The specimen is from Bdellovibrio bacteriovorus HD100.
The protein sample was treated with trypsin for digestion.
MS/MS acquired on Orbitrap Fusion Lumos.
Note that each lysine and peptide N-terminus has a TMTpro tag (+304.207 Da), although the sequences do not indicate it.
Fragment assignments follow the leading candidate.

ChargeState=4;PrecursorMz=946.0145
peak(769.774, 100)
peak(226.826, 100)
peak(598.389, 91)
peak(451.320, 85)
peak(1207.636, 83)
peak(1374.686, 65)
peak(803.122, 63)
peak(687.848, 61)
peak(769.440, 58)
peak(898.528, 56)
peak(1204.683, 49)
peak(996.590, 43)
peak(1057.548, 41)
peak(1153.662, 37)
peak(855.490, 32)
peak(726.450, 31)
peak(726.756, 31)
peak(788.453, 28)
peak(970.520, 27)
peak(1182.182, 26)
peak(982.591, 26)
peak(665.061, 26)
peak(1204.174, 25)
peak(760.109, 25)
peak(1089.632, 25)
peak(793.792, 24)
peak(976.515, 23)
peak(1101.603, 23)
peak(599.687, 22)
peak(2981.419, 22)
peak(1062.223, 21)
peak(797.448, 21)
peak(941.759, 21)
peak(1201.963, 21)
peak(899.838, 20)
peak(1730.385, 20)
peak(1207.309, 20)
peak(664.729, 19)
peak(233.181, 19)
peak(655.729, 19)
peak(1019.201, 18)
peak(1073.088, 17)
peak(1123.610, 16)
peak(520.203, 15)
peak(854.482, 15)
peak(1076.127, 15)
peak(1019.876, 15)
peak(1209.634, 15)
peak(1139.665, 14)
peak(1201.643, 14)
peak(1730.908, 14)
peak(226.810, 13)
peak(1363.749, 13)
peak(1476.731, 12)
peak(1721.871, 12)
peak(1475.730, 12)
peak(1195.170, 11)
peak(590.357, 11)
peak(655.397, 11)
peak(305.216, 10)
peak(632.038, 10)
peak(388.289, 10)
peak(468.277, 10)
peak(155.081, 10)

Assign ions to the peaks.
y(1) (451.320); y(2) (598.389); y(3) (726.450); y(4) (855.490); y(5) (970.520); y(6) (1057.548); y(9) (1374.686); y(9)(2+) (687.848); y(10) (1475.730); b(1) (468.277); b(9) (1363.749); b(10)(2+) (898.528); b(12)(2+) (996.590); b(12)(3+) (664.729); b(13)(2+) (1089.632); b(13)(3+) (726.756); b(14)(2+) (1153.662); b(14)(3+) (769.440); b(15)(2+) (1204.174); b(15)(3+) (803.122); b(17)(3+) (854.482); b(21)(3+) (1019.201); b(15)-H2O(2+) (1195.170); parent-NH3(4+) (941.759); internal-PG (155.081); internal-DEQF (520.203); cleaved tag (305.216); b(12)(3+) iso1 (665.061); b(14)(3+) iso1 (769.774); b(15)(2+) iso1 (1204.683); y(10) iso1 (1476.731)

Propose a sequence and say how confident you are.
YWRPASALNKPVWQTPGYSDEQFK - 0.99

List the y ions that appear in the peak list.
y1, y2, y3, y4, y5, y6, y9 and y10.

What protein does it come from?
Uncharacterized protein (Bd2744, Q6MJM8), residues 216 to 239.